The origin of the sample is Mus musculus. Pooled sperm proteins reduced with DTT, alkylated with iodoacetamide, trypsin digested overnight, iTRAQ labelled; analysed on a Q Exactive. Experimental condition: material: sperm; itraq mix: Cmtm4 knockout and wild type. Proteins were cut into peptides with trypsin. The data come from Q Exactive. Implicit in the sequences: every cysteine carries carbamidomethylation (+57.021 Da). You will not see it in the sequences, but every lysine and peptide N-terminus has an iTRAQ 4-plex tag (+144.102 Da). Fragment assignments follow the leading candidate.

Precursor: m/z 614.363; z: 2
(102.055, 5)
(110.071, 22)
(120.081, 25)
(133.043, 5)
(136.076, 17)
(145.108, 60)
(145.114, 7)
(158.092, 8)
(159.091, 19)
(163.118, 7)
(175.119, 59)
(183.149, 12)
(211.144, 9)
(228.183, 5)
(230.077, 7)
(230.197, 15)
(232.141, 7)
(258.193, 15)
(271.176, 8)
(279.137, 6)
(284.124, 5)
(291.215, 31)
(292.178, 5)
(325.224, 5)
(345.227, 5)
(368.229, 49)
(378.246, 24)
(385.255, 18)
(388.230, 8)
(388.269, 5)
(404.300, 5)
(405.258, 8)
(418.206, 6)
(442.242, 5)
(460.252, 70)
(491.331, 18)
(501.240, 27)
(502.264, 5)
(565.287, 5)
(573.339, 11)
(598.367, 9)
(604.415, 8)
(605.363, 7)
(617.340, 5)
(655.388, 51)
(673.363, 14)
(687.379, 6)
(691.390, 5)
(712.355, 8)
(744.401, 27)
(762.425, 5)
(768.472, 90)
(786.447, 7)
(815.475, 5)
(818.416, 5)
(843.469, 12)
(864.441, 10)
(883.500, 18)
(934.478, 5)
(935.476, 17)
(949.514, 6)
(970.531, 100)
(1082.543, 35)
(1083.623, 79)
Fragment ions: tag ion 145.108, y1-NH3 158.092, y1 175.119, internal PL-CO 183.149, internal PL 211.144, a1 230.197, b1 258.193, y5(2+) 271.176, b2 345.227, y3-NH3 368.229, y3 385.255, b3-H2O 442.242, b3 460.252, b4 573.339, y6 598.367, prec-H2O(2+) 605.363, y7 655.388, b6 687.379, b7 744.401, y8 768.472, a8 815.475, b8 843.469, y9 883.500, y10 970.531
Suggested sequence: ISDLGGGVPLR
Probability correct: 0.99
Modifications: only the fixed ones
Theoretical neutral mass: 1226.7105 Da
Intensity explained: 57%
Bonds covered: 9 of 10
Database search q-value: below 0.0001
Source protein: [Pyruvate dehydrogenase (acetyl-transferring)] kinase isozyme 3, mitochondrial (Pdk3, Q922H2)
Protein positions: 285-295
Species: Mus musculus